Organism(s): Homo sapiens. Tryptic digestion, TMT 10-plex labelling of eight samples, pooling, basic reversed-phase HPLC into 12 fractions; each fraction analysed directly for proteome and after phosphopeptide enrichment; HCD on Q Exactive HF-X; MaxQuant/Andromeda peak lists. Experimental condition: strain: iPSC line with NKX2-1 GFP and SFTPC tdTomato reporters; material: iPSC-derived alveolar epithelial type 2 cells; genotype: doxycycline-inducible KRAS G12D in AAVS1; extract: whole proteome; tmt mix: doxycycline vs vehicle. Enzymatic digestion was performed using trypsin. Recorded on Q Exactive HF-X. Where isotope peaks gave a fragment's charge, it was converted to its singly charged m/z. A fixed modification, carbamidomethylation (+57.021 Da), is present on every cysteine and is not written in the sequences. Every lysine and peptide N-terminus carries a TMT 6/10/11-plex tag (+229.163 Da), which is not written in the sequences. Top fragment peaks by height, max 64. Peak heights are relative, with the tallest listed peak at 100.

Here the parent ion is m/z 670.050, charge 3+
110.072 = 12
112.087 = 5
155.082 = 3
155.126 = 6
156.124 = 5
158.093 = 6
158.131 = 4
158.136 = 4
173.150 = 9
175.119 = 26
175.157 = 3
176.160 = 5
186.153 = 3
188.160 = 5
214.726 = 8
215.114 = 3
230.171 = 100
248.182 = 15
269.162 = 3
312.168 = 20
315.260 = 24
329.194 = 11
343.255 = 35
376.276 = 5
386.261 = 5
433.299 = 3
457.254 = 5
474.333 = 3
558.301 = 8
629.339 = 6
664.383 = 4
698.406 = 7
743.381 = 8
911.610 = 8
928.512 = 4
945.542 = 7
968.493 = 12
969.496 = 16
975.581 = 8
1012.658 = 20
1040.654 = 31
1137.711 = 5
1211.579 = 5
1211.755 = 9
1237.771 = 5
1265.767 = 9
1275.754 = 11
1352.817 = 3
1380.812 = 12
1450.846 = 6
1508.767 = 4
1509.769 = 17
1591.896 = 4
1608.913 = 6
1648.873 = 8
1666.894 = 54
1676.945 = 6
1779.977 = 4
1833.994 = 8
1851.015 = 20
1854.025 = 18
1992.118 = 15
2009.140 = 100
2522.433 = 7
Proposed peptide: LPKNEPQNATGAPGR 0.99
Modifications: only the fixed ones
Elemental formula: C81[13C]8H148N24[15N]2O26
Protein: Ras-related protein Rab-5C (RAB5C, P51148)
Order not fixed by the main ion series: P2-K3, P13-G14
What each peak is: immonium R-17 = 112.087, y1-17 = 158.093, y1 = 175.119, y2-17 = 215.114, intact tag = 230.171, y3-17 = 312.168, a1 = 315.260, y3 = 329.194, b1 = 343.255, y5 = 457.254, y6 = 558.301, y7 = 629.339, int PKNE = 698.406, y8 = 743.381, b4 = 911.610, y10 = 968.493, a5 = 1012.658, b5 = 1040.654, b6 = 1137.711, y12 = 1211.579, a7 = 1237.771, b7 = 1265.767, b9 = 1450.846, b11-17 = 1591.896, b11 = 1608.913, y14-17 = 1648.873